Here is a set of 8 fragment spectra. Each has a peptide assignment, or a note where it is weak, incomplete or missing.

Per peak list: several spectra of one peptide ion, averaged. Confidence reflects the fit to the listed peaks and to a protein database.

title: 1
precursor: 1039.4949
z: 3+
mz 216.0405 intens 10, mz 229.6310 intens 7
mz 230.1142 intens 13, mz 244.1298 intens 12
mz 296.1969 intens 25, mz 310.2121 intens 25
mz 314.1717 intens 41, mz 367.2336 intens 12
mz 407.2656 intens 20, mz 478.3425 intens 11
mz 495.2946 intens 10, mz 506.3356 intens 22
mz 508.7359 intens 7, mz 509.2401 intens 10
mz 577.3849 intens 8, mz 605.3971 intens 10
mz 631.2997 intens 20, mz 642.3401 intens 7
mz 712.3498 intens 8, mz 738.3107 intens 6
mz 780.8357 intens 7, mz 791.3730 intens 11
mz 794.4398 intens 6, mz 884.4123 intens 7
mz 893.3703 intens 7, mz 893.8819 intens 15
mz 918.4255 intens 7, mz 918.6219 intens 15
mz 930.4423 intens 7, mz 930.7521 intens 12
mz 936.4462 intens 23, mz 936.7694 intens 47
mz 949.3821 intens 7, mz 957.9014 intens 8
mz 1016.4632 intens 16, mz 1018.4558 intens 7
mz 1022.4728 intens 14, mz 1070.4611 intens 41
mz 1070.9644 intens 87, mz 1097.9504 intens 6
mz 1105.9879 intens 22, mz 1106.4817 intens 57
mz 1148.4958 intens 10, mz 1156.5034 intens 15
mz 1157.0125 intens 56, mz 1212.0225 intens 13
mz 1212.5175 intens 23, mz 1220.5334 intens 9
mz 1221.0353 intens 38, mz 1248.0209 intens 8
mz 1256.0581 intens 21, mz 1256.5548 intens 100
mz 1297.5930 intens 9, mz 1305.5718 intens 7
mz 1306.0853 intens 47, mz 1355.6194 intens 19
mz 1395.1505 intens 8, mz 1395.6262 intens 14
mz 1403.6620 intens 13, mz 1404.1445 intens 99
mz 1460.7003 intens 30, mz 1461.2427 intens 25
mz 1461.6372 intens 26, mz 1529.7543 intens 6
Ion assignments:
631.2997  y6
1016.4632  y9 +NRD
508.7359  y9²⁺
780.8357  y14²⁺
893.8819  y16²⁺ +PE
957.9014  y17²⁺ +Q
1070.9644  y19²⁺ +PE
1106.4817  y20²⁺ +A
1157.0125  y21²⁺ +T
1221.0353  y22²⁺ +Q
1256.5548  y23²⁺ +A
1306.0853  y24²⁺ +V
1355.6194  y25²⁺ +V
1404.1445  y26²⁺ +P
936.4462  y26³⁺
1460.7003  y27²⁺ +L
310.2121  b3 +VPL
407.2656  b4 +P
506.3356  b5 +V
605.3971  b6 +V
884.4123  y8-H2O
949.3821  y17-NH3²⁺
1097.9504  y20-NH3²⁺
1148.4958  y21-NH3²⁺
1212.0225  y22-H2O²⁺
1212.5175  y22-NH3²⁺
1248.0209  y23-NH3²⁺
1297.5930  y24-NH3²⁺
1395.1505  y26-H2O²⁺
1395.6262  y26-NH3²⁺
478.3425  a5
230.1142  internal QT
296.1969  internal PVV
367.2336  internal PVVA
495.2946  internal PVVAQ
936.7694  y26³⁺ 13C
Sequences that fit:
1. VPLPVVAQTAPEQPEENN(+0.98)ADNRDNGGMPR (possible, 45%)
2. VPLPVVAQTAPEQPEEN(+0.98)NADNRDNGGMPR (possible, 40%)
3. VPLPVVAQTAPEQPEENNADN(+0.98)RDNGGMPR (unlikely, 15%)
The peaks do not settle the modification site.

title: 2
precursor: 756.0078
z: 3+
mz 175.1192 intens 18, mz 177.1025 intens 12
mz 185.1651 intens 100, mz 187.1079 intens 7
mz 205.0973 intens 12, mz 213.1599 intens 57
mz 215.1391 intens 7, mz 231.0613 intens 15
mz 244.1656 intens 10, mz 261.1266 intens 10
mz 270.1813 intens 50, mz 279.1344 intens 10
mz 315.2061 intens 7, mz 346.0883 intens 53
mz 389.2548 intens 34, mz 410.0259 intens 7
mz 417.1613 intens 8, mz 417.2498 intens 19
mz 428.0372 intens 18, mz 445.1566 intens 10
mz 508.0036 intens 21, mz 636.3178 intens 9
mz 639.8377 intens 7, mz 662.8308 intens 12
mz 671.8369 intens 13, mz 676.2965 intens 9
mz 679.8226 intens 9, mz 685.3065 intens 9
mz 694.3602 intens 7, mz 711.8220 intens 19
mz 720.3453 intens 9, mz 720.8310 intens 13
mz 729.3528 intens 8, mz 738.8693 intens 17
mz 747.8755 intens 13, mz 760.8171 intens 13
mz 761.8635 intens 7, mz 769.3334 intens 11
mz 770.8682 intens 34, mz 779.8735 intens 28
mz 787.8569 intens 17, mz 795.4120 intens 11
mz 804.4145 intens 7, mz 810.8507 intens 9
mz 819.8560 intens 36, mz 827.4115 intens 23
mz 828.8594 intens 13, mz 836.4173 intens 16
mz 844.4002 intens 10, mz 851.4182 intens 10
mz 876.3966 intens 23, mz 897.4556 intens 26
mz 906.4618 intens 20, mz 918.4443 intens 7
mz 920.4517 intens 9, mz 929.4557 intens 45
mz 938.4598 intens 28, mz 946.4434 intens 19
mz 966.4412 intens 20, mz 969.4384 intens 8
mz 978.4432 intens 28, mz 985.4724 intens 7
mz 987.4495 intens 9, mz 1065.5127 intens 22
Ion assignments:
175.1192  y1 +R
694.3602  y6
918.4443  y8 +SH
685.3065  y12²⁺
720.8310  y13²⁺ +A
213.1599  b2 +VL
270.1813  b3 +G
417.2498  b4 +F
636.3178  y12-H3PO4²⁺
676.2965  y12-H2O²⁺
671.8369  y13-H3PO4²⁺
711.8220  y13-H2O²⁺
729.3528  y14-H3PO4²⁺
769.3334  y14-H2O²⁺
819.8560  y15-H3PO4²⁺
876.3966  y16-H3PO4²⁺
978.4432  y18-H3PO4²⁺
185.1651  a2
389.2548  a4
Sequences that fit:
1. VLGFIT(+79.97)DAGGRT(+79.97)SHTSIM(+15.99)AR (likely, 65%)
2. VLGFIT(+79.97)DAGGRTS(+79.97)HTSIM(+15.99)AR (unlikely, 25%)
The peaks do not settle the modification site.
Taxon: Escherichia coli

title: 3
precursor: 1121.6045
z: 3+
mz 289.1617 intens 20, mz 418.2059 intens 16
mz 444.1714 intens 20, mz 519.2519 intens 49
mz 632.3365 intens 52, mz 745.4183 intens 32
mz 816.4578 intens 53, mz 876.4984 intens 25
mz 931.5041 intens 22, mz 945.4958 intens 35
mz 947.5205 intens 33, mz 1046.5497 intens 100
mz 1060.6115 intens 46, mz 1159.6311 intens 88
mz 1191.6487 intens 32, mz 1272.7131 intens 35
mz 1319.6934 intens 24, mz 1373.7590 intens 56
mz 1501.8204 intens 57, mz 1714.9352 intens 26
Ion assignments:
289.1617  y2 +NR
418.2059  y3 +E
519.2519  y4 +T
632.3365  y5 +L
745.4183  y6 +I
816.4578  y7 +A
945.4958  y8 +E
1046.5497  y9 +T
1159.6311  y10 +L
1272.7131  y11 +L
1373.7590  y12 +T
1501.8204  y13 +Q
1714.9352  y15 +NV
876.4984  b9
947.5205  b10 +A
1060.6115  b11 +L
1191.6487  b12 +M
1319.6934  b13 +Q
931.5041  b18²⁺
Sequences that fit:
1. VGTLPSHLAALMQTN(+0.98)INVQTLLTEAILTENR (probable, 90%)
2. VGTLPSHLAALMQTNIN(+0.98)VQTLLTEAILTENR (unlikely, 10%)
The peaks do not settle the modification site.
Mods: deamidation on N15
Explained intensity: 98%
Taxon: Escherichia coli

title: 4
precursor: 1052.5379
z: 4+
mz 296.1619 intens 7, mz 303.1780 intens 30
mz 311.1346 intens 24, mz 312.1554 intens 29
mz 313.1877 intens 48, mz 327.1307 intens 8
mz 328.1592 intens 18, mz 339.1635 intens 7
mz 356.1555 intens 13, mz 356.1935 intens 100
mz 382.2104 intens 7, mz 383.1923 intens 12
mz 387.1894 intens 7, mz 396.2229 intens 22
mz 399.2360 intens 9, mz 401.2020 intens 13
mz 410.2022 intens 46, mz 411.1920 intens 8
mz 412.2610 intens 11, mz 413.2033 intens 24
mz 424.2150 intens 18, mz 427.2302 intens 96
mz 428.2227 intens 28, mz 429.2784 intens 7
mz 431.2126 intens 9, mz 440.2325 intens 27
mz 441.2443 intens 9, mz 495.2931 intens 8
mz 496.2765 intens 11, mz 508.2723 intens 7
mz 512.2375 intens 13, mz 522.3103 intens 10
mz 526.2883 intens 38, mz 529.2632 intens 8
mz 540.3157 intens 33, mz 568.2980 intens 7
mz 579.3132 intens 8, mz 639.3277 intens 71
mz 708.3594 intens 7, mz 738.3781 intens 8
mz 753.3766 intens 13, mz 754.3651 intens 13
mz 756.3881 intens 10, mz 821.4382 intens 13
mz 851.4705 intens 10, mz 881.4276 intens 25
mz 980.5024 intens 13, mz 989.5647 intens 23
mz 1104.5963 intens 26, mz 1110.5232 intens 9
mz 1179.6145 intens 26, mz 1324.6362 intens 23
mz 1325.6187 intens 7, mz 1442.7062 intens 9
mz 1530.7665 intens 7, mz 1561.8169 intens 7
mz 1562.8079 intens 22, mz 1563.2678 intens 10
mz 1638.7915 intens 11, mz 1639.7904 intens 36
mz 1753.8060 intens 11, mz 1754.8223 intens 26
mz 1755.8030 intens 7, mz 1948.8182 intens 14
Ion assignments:
303.1780  y2 +QR
440.2325  y3 +H
568.2980  y4 +Q
639.3277  y5 +A
753.3766  y6 +N
881.4276  y7 +Q
980.5024  y8 +V
413.2033  y10³⁺ +QE
1324.6362  y11 +S
1638.7915  y14 +NSL
1753.8060  y15 +N(+0.98)
356.1935  b3 +VQQ
427.2302  b4 +A
540.3157  b5 +I
756.3881  b7 +DT
754.3651  y13-NH3²⁺
339.1635  b3-NH3
410.2022  b4-NH3
522.3103  b5-H2O
738.3781  b7-H2O
851.4705  b8-H2O
399.2360  a4
313.1877  internal QAI
328.1592  internal QQA
401.2020  internal AIDT
431.2126  internal DTIT
441.2443  internal QQAI
1325.6187  y11 13C
Sequences that fit:
1. VQQAIDTITLLQMEIEELKEKN(+0.98)NSLSQEVQNAQHQR (likely, 70%)
2. VQQAIDTITLLQMEIEELKEKNN(+0.98)SLSQEVQNAQHQR (unlikely, 20%)
The peaks do not settle the modification site.
Taxon: Escherichia coli

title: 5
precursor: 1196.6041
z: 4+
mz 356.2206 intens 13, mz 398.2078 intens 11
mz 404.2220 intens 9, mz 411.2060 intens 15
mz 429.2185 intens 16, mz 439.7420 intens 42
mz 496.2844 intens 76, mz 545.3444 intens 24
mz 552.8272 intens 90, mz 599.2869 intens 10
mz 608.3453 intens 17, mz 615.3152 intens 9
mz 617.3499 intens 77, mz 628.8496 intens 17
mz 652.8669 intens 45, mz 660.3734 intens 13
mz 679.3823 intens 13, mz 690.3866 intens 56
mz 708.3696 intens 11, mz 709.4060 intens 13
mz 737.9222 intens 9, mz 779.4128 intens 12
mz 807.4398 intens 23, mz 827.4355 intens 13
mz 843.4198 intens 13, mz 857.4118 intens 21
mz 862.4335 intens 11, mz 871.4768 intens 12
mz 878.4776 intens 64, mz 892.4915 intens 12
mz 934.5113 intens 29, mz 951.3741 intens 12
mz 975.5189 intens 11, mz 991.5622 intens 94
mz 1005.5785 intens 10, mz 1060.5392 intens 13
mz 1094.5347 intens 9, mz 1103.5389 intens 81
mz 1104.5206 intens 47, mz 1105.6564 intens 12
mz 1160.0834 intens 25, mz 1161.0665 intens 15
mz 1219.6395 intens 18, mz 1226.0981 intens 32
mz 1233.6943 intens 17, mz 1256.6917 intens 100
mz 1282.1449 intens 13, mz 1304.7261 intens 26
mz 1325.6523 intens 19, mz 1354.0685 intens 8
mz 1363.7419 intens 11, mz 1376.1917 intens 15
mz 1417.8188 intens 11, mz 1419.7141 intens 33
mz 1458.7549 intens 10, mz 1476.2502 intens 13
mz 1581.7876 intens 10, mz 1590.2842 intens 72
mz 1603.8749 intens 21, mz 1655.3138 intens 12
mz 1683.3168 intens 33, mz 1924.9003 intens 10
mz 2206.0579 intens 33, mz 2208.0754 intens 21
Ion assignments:
545.3444  y4
660.3734  y5 +D
1256.6917  y10
628.8496  y10²⁺
1458.7549  y12 +SD
2206.0579  y19
1103.5389  y19²⁺
1160.0834  y20²⁺ +L
1282.1449  y22²⁺ +LM
1325.6523  y23²⁺ +S
1376.1917  y24²⁺ +T
1419.7141  y25²⁺ +S
1476.2502  y26²⁺ +L
1590.2842  y28²⁺ +PM
1060.5392  y28³⁺
1683.3168  y30²⁺ +GE
398.2078  b4
608.3453  b6 +PI
679.3823  b7 +A
1094.5347  y19-H2O²⁺
1581.7876  y28-NH3²⁺
862.4335  b9-NH3
975.5189  b10-NH3
356.2206  internal LLE
429.2185  internal PMLS
Sequences that fit:
1. VPSNPIAQ(+0.98)ALLEALGEPMLSTSLMLPGSEFTESDPEEIKDRLEK (likely, 65%)
2. VPSN(+0.98)PIAQALLEALGEPMLSTSLMLPGSEFTESDPEEIKDRLEK (unlikely, 20%)
The peaks do not settle the modification site.
Taxon: Escherichia coli

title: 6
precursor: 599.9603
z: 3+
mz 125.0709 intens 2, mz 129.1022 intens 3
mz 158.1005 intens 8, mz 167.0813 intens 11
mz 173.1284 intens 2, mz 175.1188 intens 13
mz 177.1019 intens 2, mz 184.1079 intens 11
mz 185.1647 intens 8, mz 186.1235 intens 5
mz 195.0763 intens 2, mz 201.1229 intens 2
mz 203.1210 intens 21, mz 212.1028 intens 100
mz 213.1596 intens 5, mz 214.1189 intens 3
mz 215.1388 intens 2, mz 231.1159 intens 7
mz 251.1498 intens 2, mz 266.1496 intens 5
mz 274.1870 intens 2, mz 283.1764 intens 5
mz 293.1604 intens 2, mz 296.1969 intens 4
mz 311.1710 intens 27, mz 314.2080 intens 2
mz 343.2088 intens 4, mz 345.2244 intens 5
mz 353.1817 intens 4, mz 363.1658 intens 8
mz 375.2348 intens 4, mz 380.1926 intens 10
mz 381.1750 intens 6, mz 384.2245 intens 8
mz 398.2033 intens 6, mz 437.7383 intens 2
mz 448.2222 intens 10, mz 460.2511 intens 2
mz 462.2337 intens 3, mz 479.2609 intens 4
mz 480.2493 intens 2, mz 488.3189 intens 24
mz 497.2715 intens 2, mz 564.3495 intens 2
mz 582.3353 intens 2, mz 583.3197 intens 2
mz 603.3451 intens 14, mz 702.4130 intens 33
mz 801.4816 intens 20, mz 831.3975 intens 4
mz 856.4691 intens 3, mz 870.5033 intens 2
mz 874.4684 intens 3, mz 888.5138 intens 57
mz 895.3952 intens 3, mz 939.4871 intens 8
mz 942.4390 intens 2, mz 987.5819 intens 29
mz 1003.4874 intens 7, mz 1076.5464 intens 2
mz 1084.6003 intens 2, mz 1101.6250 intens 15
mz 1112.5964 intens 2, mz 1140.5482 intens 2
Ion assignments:
448.2222  y4
895.3952  y9
213.1596  b2 +VI
384.2245  b4 +NG
129.1022  y1-H2O
831.3975  y9-CH4SO
185.1647  a2
Sequences that fit:
1. VINGFMIQGGGFEPGM(+15.99)K (probable, 90%)
Mods: oxidation on M16
Explained intensity: 7%
Taxon: Escherichia coli

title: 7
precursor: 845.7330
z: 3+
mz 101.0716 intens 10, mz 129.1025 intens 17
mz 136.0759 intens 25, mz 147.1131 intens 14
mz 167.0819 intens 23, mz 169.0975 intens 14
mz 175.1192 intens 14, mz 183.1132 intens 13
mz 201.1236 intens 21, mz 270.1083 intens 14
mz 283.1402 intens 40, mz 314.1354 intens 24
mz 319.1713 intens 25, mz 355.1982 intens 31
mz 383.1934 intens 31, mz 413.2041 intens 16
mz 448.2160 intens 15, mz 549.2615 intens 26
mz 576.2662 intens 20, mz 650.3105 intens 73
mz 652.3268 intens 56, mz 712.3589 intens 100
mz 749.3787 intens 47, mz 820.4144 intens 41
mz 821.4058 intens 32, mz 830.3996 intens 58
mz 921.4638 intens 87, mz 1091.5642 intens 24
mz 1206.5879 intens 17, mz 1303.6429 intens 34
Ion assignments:
175.1192  y1 +R
319.1713  y3 +SG
448.2160  y4 +E
549.2615  y5 +T
650.3105  y6 +T
749.3787  y7 +V
820.4144  y8 +A
921.4638  y9 +T
1091.5642  y11 +GI
1206.5879  y12 +N(+0.98)
1303.6429  y13 +P
652.3268  y13²⁺
830.3996  y17²⁺
201.1236  b2 +VT
183.1132  b2-H2O
413.2041  b4-H2O
576.2662  b5-H2O
169.0975  internal PA
270.1083  internal PN(+0.98)G
283.1402  internal PAN
383.1934  internal PN(+0.98)GI
136.0759  imm(Y)
821.4058  y8 13C
Sequences that fit:
1. VTETYPANPN(+0.98)GSPN(+0.98)GITAVTTESGR (confident, 98%)
Mods: deamidation on N10 and deamidation on N14
Explained intensity: 77%
Taxon: Escherichia coli

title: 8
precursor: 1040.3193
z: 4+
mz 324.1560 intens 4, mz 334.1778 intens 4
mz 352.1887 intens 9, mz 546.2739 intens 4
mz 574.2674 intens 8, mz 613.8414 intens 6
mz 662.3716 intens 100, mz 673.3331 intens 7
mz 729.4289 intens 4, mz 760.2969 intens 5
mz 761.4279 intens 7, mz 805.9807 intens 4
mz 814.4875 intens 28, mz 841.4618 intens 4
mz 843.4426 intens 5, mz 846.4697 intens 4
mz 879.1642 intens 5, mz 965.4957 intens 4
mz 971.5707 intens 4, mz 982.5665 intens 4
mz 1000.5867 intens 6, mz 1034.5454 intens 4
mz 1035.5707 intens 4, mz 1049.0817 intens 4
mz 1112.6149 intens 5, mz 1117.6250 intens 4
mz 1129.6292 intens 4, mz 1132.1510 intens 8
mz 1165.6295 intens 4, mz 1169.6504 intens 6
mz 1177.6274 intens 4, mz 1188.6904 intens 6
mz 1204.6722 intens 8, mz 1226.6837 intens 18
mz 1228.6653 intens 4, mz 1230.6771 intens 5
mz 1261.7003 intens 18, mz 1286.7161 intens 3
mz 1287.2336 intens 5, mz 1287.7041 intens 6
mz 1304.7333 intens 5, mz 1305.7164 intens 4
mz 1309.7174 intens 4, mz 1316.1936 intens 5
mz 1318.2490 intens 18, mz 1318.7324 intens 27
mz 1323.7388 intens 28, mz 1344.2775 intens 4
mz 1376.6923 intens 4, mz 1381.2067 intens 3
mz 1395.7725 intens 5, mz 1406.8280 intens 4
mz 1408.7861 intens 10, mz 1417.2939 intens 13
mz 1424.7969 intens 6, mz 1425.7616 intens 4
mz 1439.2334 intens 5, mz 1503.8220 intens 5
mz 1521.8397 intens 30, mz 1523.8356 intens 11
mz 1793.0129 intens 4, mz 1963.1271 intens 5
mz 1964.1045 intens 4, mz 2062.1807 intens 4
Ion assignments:
814.4875  y7
1000.5867  y9 +SV
1129.6292  y10 +E
1226.6837  y11 +P
613.8414  y11²⁺
1323.7388  y12 +P
662.3716  y12²⁺
1424.7969  y13 +T
1521.8397  y14 +P
761.4279  y14²⁺
1793.0129  y34²⁺
574.2674  b6
673.3331  b7 +V
843.4426  b9 +GL
1169.6504  b23²⁺
982.5665  y9-H2O
1112.6149  y10-NH3
1305.7164  y12-H2O
1503.8220  y14-H2O
546.2739  a6
324.1560  internal PPE
Sequences that fit:
1. VC(+57.02)SGGIVGLGETVKDRAGLLLQ(+0.98)LAN(+0.98)LPTPPESVPINMLVK (possible, 60%)
2. VC(+57.02)SGGIVGLGETVKDR(+0.98)AGLLLQLAN(+0.98)LPTPPESVPINMLVK (unlikely, 25%)
The peaks do not settle the modification site.
Taxon: Escherichia coli

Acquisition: The sample analysed here came from Escherichia coli. Fragmentation = HCD.